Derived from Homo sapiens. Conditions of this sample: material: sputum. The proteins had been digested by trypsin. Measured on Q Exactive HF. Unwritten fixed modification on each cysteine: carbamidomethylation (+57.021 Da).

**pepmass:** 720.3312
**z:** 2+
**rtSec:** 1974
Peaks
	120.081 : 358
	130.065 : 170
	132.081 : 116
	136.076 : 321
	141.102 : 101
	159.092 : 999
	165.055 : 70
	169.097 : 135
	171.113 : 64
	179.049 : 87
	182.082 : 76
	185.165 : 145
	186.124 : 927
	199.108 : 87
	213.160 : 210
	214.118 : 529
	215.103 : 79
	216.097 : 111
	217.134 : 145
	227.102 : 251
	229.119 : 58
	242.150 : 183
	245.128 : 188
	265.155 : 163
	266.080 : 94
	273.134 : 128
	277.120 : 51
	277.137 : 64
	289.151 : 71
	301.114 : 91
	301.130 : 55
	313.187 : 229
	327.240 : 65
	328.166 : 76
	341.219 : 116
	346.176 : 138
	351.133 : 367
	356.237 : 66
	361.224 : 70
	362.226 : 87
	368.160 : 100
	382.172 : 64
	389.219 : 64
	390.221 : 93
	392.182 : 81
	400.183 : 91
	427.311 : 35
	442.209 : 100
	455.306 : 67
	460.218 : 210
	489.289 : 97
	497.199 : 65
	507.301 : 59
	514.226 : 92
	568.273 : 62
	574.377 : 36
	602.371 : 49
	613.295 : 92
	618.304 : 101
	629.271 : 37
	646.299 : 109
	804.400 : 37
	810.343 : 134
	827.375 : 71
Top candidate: NVVDGQPFTNWY
Assignment confidence: 60%
Marked peaks: y1 (182.082), y2 (368.160), y6 (827.375), b2 (214.118), b3 (313.187), b6 (613.295), y6-NH3 (810.343), a2 (186.124), internal-VD (215.103), internal-TN (216.097), internal-PF-CO (217.134), internal-PF (245.128), internal-NW-CO (273.134), internal-DGQ (301.114), internal-NW (301.130), internal-PFT-H2O (328.166), internal-PFT (346.176), internal-VDGQ (400.183), internal-PFTN (460.218), internal-PFTNW (646.299), imm F (120.081), imm Y (136.076), imm W (159.092)